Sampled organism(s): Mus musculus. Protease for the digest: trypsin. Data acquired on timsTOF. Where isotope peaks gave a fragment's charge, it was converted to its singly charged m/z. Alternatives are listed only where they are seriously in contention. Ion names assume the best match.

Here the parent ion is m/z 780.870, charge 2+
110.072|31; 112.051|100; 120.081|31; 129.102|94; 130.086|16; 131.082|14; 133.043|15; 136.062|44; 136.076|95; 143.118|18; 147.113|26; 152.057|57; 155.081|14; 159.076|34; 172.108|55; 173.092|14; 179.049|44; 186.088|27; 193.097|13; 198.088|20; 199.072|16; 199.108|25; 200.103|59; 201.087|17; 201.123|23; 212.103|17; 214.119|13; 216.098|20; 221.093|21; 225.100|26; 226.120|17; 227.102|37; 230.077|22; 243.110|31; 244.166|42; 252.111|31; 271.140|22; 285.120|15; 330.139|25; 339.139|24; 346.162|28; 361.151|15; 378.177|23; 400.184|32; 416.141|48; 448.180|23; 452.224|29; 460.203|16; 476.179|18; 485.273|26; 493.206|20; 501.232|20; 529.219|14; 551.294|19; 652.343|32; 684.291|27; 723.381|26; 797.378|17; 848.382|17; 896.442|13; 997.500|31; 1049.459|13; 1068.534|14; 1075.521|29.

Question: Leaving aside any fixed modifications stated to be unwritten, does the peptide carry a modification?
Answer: No.

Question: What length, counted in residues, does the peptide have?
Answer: A total of 15 residues.

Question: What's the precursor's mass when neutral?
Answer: Using (m/z − 1.00728) × 2, the mass is 1559.725 Da.

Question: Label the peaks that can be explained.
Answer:
346.162  y3 +PET
460.203  y4 +N
684.291  y6 +SH
797.378  y7 +I
896.442  y8 +V
997.500  y9 +T
1068.534  y10 +A
159.076  b2 +AS
216.098  b3 +G
330.139  b4 +N
493.206  b5 +Y
198.088  b3-H2O
476.179  b5-NH3
131.082  a2
339.139  internal-SHN
452.224  internal-ISHN
110.072  immonium H
136.076  immonium Y

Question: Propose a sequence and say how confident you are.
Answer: ASGNYATVISHNPET
Assignment confidence: 99%

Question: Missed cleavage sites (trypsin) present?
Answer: Zero.

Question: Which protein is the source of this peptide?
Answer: Large ribosomal subunit protein uL2 (Rpl8, P62918), residues 129 to 143; number of other genes with the same peptide: 1.

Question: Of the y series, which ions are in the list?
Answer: y3, y4, y6, y7, y8, y9 and y10.

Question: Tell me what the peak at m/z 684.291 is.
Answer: Assignment for m/z 684.291: y6, i.e. the last 6 residues (SHNPET), charge 1+.